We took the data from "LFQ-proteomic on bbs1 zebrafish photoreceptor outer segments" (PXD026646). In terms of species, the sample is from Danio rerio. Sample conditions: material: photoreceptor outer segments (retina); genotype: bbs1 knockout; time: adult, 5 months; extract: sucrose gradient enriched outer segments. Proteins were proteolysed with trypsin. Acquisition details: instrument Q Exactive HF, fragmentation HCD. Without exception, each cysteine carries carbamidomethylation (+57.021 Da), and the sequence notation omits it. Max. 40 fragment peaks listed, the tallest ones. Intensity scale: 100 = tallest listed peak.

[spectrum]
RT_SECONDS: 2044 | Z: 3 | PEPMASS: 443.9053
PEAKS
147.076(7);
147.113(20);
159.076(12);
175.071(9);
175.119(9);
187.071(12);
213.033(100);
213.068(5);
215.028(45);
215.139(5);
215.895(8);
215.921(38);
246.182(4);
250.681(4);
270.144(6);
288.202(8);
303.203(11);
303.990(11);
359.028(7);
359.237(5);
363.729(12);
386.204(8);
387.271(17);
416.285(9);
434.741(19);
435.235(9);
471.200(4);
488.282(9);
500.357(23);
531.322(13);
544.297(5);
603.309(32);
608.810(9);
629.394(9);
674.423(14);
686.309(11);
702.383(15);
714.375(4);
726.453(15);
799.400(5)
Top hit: LEDRDGLPTSVK, probability 0.90
Mods: none
Error: +0.4 ppm
Intensity explained: 13%
Measured neutral mass: 1328.694 Da
Peaks accounted for: 147.113 y(1); 531.322 y(5); 686.309 b(6); 608.810 y(11)++; 215.139 a(2); 799.400 b(7); 544.297 y(10)++; 246.182 y(2)
Probably co-isolated: CPNVIGVK (2+, m/z 443.74): 303.203 y(3); 416.285 y(4); 471.200 b(4); 726.453 y(7)